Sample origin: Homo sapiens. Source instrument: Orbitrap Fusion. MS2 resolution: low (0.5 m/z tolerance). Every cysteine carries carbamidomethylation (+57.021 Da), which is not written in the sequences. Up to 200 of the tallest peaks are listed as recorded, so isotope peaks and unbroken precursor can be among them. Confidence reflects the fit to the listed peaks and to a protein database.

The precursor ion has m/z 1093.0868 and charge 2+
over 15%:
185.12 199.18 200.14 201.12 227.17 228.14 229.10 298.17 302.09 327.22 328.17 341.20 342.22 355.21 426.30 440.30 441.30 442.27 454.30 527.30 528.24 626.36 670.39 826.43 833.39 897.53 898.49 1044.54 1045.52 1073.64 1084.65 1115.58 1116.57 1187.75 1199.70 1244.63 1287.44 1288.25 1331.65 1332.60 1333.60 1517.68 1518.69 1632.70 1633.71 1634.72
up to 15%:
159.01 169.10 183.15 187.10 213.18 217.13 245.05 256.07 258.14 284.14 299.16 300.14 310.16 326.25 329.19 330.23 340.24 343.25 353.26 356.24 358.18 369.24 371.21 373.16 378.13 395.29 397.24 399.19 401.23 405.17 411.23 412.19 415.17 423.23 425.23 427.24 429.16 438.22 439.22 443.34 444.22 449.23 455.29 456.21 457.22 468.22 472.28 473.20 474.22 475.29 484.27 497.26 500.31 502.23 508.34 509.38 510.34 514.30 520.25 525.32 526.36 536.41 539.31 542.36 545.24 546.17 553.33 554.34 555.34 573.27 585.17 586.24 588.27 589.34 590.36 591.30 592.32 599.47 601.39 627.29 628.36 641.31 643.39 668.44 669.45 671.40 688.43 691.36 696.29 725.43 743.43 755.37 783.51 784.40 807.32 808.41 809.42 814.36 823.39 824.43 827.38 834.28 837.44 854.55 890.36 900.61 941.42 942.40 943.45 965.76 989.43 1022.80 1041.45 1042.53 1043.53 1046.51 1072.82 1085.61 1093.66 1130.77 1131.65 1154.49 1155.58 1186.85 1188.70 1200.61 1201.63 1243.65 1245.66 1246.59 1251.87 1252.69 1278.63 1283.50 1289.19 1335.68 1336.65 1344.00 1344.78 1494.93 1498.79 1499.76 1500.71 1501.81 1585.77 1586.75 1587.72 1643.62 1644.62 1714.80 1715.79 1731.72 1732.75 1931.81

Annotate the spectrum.
| m/z | ion |
|---|---|
| 159.01 | immonium W |
| 199.18 | a2 |
| 227.17 | b2 |
| 284.14 | y2 |
| 341.20 | b3 |
| 355.21 | y3 |
| 426.30 | y4 |
| 427.24 | y4 isotope |
| 454.30 | b4 |
| 455.29 | b4 isotope |
| 510.34 | y5-NH3 |
| 525.32 | a5 |
| 527.30 | y5 |
| 528.24 | y5 isotope |
| 536.41 | b5-NH3 |
| 553.33 | b5 |
| 626.36 | y6 |
| 627.29 | y6 isotope |
| 668.44 | b6 |
| 725.43 | y7 |
| 808.41 | y8-H2O |
| 826.43 | y8 |
| 827.38 | y8 isotope |
| 837.44 | b7-NH3 |
| 854.55 | b7 |
| 897.53 | y9 |
| 898.49 | y9 isotope |
| 941.42 | b8 |
| 1044.54 | y10 |
| 1045.52 | y10 isotope |
| 1115.58 | y11 |
| 1116.57 | y11 isotope |
| 1244.63 | y12 |
| 1245.66 | y12 isotope |
| 1331.65 | y13 |
| 1332.60 | y13 isotope |
| 1499.76 | y14-H2O |
| 1517.68 | y14 |
| 1632.70 | y15 |
| 1633.71 | y15 isotope |
| 1714.80 | y16-NH3 |
| 1715.79 | y16-NH3 isotope |
| 1731.72 | y16 |
| 1732.75 | y16 isotope |

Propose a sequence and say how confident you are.
LINLVDWSEAFATVVTAAEK[Label:13C(6)15N(2)]
Confidence: 0.99

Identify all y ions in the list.
y2, y3, y4, y5, y6, y7, y8, y9, y10, y11, y12, y13, y14, y15 and y16.

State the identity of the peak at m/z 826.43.
Identity of m/z 826.43: y8 - the last 8 residues (TVVTAAEK), charge 1+.

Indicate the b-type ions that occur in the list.
b2, b3, b4, b5, b6, b7 and b8.

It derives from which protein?
Origin recognition complex subunit 3 (ORC3, Q9UBD5), residues 642 to 661.